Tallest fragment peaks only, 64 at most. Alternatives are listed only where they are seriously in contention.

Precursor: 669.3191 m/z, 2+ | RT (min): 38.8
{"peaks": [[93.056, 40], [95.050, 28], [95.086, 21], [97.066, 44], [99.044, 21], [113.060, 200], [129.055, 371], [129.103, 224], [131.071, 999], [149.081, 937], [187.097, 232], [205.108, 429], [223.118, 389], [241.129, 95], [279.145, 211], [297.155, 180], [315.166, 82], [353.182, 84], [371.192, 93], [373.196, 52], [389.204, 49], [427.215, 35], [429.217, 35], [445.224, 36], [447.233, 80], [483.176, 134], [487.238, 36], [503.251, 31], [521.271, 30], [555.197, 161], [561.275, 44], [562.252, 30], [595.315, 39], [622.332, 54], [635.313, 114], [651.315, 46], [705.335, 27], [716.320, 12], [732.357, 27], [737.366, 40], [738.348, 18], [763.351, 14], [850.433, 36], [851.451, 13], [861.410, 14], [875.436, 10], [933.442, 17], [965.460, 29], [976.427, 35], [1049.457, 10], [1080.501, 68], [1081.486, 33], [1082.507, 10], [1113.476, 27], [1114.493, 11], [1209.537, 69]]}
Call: KEDDLDFSNVR (highly likely)
Modifications: none | Elemental formula: C56H88N16O22 | Calculated mass: 1336.6259 Da | Mass error: -1.7 ppm | Intensity explained: 5% | Cleavages seen: 6 of 10 | Protein: Uncharacterized protein PF3D7_1120000 (PF11_0207, Q8IIG7) | Organism: Plasmodium falciparum | Precursor neutral mass: 1336.624 Da
Annotated peaks:
622.332 → y5
716.320 → b6
737.366 → y6
850.433 → y7
965.460 → y8
1080.501 → y9
1209.537 → y10

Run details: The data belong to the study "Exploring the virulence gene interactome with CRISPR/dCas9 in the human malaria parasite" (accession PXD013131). Sample species: Plasmodium falciparum 3D7. The proteins underwent trypsin digestion. Acquired on Q Exactive HF-X with HCD.